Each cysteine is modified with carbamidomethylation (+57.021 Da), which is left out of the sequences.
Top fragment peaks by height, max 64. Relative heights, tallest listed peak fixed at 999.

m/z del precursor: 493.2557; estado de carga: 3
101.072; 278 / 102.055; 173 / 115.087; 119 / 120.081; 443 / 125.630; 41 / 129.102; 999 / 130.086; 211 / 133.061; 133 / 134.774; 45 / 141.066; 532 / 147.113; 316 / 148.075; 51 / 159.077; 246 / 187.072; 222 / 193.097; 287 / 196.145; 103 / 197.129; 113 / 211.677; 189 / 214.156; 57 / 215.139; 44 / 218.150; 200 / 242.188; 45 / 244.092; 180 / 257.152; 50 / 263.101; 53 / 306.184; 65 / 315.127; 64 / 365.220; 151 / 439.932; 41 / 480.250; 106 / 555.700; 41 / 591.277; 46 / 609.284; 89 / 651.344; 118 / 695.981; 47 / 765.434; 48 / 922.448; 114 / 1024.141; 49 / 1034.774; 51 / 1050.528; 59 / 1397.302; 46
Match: ADQIKAEIEDFAK
Probability correct: 99%
Chemical formula: C65H104N16O23 | Monoisotopic mass: 1476.7460 Da | Mass error: -0.5 ppm | Matched intensity: 59% | Bond coverage: 9 of 12 | Residues the ladder does not order: A1-D2, A6-I8
Interpreted peaks:
129.10 y1-18
120.08 Imm-F
147.11 y1
101.07 Imm-Q
159.08 a2
187.07 b2
130.09 y1-17
218.15 y2
102.06 Imm-E
365.22 y3
922.45 y8
480.25 y4
609.28 y5
315.13 b3
1050.53 y9
591.28 y5-18

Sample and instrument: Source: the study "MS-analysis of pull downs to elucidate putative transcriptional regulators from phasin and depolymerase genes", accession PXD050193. Biological source: Cupriavidus necator H16. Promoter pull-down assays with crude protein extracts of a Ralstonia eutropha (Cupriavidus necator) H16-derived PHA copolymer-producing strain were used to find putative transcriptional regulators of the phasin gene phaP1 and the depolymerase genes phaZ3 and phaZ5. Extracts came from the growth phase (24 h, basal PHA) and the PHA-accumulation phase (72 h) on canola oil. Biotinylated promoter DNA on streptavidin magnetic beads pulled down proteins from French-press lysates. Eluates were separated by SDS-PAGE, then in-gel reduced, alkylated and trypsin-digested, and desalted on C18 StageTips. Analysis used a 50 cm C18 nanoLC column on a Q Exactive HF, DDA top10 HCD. Sample conditions: strain: Re2058/pCB113 (derived from H16); material: promoter pull-down eluate from crude protein extract; medium: mineral salts medium with canola oil and urea; treatment: promoter DNA pull-down. The peptides result from digestion with trypsin. Instrument | Q Exactive HF. These are deconvoluted peaks, so an ion of higher charge, the precursor included, can appear at its 1+ m/z.